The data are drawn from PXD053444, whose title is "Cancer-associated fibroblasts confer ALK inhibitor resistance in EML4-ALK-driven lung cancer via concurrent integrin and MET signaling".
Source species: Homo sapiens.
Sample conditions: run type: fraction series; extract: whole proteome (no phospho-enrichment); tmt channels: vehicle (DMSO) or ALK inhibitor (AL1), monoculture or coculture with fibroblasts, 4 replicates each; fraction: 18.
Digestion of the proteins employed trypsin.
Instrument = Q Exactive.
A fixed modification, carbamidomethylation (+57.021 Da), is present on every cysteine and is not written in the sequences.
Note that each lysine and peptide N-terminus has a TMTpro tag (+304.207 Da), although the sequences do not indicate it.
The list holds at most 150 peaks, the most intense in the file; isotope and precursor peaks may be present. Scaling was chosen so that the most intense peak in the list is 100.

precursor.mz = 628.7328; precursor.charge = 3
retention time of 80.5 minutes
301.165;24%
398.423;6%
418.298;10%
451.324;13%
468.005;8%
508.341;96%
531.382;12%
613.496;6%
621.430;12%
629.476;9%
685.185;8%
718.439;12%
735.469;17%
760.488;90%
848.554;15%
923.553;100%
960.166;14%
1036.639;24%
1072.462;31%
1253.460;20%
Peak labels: y1 +K at 451.324, y2 +G at 508.341, y3 +L at 621.430, y4 +N at 735.469, y5 +L at 848.554, b1 +L at 418.298, b2 +L at 531.382, b4 +TQ at 760.488, b5 +Y at 923.553, b6 +I at 1036.639, y4-NH3 at 718.439
Proposed peptide: LLTQYILNLGK
Chance of being right: 99%
Lower-ranked matches: nothing close
Modified residues: only the fixed ones | Elemental formula: C76[13C]14H152N16[15N]4O22 | Precursor error: +1.3 ppm | Cleavages seen: 9 of 10 | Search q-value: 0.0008 | Source protein: AP-3 complex subunit beta-1 (AP3B1, O00203) | Position in protein: 553-563 | Protein's organism: Homo sapiens | Neutral mass: 1883.177 Da